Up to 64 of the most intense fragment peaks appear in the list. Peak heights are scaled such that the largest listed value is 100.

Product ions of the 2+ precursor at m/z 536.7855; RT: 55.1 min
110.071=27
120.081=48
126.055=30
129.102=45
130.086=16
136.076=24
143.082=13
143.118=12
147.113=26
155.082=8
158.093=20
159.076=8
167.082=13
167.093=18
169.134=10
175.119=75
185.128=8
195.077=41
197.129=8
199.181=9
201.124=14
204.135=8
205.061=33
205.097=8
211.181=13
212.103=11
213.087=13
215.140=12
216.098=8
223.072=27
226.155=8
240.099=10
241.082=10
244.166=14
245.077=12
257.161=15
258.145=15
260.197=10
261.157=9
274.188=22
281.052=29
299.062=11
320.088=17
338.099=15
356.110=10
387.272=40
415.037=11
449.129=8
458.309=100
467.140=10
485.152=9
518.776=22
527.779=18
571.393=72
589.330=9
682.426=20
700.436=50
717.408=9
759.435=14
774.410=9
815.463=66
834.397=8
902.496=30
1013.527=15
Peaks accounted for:
m/z 143.082: a1
m/z 158.093: y1-NH3
m/z 175.119: y1
m/z 185.128: internal LA
m/z 240.099: b2-H2O
m/z 241.082: b2-NH3
m/z 245.077: internal DE
m/z 257.161: y2-NH3
m/z 274.188: y2
m/z 356.110: b3-NH3
m/z 387.272: y3
m/z 458.309: y4
m/z 485.152: b4-NH3
m/z 527.779: precursor-H2O^2+
m/z 571.393: y5
m/z 682.426: y6-H2O
m/z 700.436: y6
m/z 815.463: y7
m/z 902.496: y8
Assignment: [+42.0106]-QSDELALVR
Chance of being right: 99%
Modifications: acetylation on the N-terminus; Formula: C45H77N13O17; Calculated monoisotopic mass: 1071.5560 Da; Precursor mass error: +0.4 ppm; Backbone bonds with an ion: 8 of 8; Source protein: Ribosome-binding protein 1 (RRBP1, Q9P2E9); Protein positions: 1247-1255; Protein's organism: Homo sapiens; Observed mass: 1071.556 Da; Residues the ladder does not order: none

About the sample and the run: organism=Homo sapiens. Recorded for this sample: clinical group: histologically normal; time: adult; material: liver; extract: SDS-PAGE gel protein fractionation; method: gel fractionation, LTQ Orbitrap Elite; fraction: 05. Digestion was done with trypsin. Tandem mass spectra were obtained by HCD.